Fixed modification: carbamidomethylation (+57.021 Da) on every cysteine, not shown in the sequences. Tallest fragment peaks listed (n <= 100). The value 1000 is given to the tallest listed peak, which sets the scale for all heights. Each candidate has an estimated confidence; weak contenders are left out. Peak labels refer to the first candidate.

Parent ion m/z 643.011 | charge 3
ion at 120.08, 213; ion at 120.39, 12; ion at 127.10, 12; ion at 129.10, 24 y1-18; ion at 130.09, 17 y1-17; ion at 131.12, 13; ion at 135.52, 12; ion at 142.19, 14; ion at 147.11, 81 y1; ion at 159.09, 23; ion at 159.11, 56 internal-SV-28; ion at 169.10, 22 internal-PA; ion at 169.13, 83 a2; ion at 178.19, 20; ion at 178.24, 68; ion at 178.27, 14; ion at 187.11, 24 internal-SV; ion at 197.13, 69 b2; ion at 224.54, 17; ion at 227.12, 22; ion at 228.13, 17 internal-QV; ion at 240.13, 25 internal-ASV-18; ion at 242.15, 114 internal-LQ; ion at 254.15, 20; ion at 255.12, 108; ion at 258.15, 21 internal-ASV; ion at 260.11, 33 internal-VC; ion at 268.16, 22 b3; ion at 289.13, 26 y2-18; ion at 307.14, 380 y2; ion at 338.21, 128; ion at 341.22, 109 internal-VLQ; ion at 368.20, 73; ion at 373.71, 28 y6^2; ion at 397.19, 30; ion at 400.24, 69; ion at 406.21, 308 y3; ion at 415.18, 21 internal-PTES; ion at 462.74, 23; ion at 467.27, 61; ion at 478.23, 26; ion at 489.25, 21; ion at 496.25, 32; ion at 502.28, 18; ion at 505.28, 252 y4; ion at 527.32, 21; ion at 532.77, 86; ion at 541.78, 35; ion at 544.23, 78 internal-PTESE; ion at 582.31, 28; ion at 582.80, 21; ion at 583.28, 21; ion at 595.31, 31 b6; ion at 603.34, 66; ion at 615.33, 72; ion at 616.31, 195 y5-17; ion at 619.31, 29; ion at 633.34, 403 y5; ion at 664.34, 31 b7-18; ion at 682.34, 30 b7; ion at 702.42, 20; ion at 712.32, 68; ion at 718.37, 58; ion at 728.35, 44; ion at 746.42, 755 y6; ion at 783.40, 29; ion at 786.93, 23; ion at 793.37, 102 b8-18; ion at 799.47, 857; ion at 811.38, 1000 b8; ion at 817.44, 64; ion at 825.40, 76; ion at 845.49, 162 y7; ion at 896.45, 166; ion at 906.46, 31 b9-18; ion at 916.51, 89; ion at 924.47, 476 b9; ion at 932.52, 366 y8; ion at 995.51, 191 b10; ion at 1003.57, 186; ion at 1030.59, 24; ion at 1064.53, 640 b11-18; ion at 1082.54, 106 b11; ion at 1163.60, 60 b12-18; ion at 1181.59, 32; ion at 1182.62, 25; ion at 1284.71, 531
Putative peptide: VPAPTESEIASVLQVVCK
How sure: 0.98
Competing matches: nothing close
Monoisotopic mass: 1926.0132 Da | Bond coverage: 14 of 17 | Protein match: Replication factor C subunit 3 (LOC113497908, A0A7E5VYU3) | Location: 184-201 | Organism: Trichoplusia ni | Neutral mass: 1926.011 Da | Order taken from the database: V1-P2, P4-E6

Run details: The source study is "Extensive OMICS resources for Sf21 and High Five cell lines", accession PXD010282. Species listed for the study: Spodoptera frugiperda and Trichoplusia ni. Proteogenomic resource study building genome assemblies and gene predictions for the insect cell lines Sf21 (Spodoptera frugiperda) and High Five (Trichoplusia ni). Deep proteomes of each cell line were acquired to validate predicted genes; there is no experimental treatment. Experimental condition: strain: High Five; material: cells; extract: tryptic peptides, high pH reversed-phase prefractionated; method: MaxQuant Andromeda peak list, HCD FTMS. Digestion enzyme: trypsin. Peaks come from MaxQuant's processed lists, in which most multiply charged fragments are given as 1+.